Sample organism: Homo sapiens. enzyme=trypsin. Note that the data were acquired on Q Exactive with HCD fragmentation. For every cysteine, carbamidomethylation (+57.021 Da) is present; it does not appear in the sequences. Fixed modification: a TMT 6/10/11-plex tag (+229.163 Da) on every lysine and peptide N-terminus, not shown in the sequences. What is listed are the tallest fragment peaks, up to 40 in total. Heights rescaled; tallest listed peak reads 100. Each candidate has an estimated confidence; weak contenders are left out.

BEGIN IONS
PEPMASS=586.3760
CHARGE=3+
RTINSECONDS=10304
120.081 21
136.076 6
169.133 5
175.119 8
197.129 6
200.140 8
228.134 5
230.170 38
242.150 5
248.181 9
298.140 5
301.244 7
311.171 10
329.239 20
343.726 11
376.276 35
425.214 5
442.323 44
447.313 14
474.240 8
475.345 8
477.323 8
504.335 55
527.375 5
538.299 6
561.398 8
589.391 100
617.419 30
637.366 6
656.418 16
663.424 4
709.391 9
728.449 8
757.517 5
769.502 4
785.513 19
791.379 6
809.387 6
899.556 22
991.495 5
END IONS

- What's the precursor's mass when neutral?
  Take the m/z, subtract 1.00728, multiply what remains by 3, and you get 1756.106 Da.

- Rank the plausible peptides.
  VLFPVNLQLGAK (0.99)

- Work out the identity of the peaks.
  376.276 y1 | 447.313 y2 | 504.335 y3 | 617.419 y4 | 329.239 b1 | 442.323 b2 | 589.391 b3 | 785.513 b5 | 899.556 b6 | 728.449 y5-NH3 | 301.244 a1 | 561.398 a3 | 757.517 a5 | 169.133 int PV-CO | 197.129 int PV | 200.140 int NL-CO | 228.134 int NL | 242.150 int LQ | 311.171 int PVN | 120.081 immonium F | 230.170 whole tag

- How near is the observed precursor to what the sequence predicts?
  theoretical_mz=586.3745; error=+2.6 ppm.

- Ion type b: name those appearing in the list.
  b1, b2, b3, b5 and b6.

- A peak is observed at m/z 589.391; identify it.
  The signal at m/z 589.391 is annotated b3: the first 3 residues (VLF), charge 1+.

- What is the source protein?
  Complement receptor type 1 (CR1, P17927), residues 370 to 381.